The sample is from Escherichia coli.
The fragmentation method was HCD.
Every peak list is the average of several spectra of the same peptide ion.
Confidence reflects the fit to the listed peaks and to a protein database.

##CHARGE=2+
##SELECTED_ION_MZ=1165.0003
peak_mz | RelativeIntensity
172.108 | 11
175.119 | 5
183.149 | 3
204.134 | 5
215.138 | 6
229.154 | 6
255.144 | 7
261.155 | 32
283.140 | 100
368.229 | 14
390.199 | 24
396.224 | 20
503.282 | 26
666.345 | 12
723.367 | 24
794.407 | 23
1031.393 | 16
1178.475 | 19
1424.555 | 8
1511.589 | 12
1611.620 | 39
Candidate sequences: {"SAYPGQITSNM(+15.99)FC(+119.00)AGYLEGGK": "90%"}
Mods: oxidation on M11 and cysteinylation on C13 | Formula: C99H149N25O34S3 | Order not shown by the fragments: S1-T8, N10-C13, G20-K21
Matched peaks:
204.134: y2
261.155: y3
390.199: y4
503.282: y5
666.345: y6
723.367: y7
794.407: y8
1424.555: y12
1511.589: y13
215.138: internal IT
283.140: internal PGQ
396.224: internal PGQI